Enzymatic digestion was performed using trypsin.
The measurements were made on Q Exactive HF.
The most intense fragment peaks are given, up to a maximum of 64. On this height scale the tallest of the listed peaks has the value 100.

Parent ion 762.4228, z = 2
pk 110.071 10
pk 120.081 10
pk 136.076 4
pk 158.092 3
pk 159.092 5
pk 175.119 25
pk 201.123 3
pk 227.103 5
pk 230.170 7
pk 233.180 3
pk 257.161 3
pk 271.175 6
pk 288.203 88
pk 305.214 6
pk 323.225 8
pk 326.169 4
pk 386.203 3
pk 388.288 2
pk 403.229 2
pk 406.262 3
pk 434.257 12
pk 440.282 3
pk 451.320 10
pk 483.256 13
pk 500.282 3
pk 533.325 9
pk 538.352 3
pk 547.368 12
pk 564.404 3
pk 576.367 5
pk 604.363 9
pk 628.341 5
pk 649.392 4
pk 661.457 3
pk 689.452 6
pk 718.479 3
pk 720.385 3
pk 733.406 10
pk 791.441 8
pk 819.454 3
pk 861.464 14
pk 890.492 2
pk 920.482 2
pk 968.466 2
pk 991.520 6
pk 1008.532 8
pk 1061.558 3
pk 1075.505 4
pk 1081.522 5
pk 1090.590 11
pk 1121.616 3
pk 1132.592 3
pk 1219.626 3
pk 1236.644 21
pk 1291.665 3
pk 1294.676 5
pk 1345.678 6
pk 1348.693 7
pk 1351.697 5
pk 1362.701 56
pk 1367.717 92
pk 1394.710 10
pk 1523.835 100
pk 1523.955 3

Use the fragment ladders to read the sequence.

Precursor m/z = 762.4228, charge = 2+, neutral mass = 1522.831 Da.

y series read C-terminus first; origin at water plus a proton (19.018):
y1 175.119: +156.101 = R
y2 288.203: +113.084 = L/I
y3 403.229: +115.026 = tentatively D
y? 791.441: +388.212 = an unread stretch
y? 920.482: +129.041 = E
y? 991.520: +71.038 = A
y? 1090.590: +99.070 = V
What is left from the last y ion to MH+: 433.25 = E with the terminal +304.21

b ladder (N-terminus first), start = proton (1.007):
b1 434.257: +433.250 = E with the terminal +304.21
b2 533.325: +99.068 = V
b3 604.363: +71.038 = A
b4 733.406: +129.043 = E
b5 861.464: +128.058 = Q
b6 1008.532: +147.068 = F
b7 1121.616: +113.084 = L/I
b8 1236.644: +115.028 = tentatively D
Delta mass, final b ion to full peptide (MH+ minus water): 269.18 = tentatively L/I + R, order unknown

The steps fix [TMTpro]-EVAEQFL<gap 115.028>LR, where a mass stands for residues that they leave open. Each L may be isoleucine.

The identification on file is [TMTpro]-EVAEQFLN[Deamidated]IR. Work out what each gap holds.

- N[Deamidated]: calculated 115.027, observed 115.028
Calculated mass 1522.832 Da; observed 1522.831 Da.

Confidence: near certain, 99%
What each peak is: y1 at 175.119, y2 at 288.203, y3 at 403.229, y6 at 791.441, y7 at 920.482, y8 at 991.520, y9 at 1090.590, b1 at 434.257, b2 at 533.325, b3 at 604.363, b4 at 733.406, b5 at 861.464, b6 at 1008.532, b7 at 1121.616, b8 at 1236.644, y1-17 at 158.092, y2-17 at 271.175, y3-17 at 386.203, b8-17 at 1219.626, a1 at 406.262, a3 at 576.367, precursor at 1523.835, imm. F at 120.081, intact tag at 305.214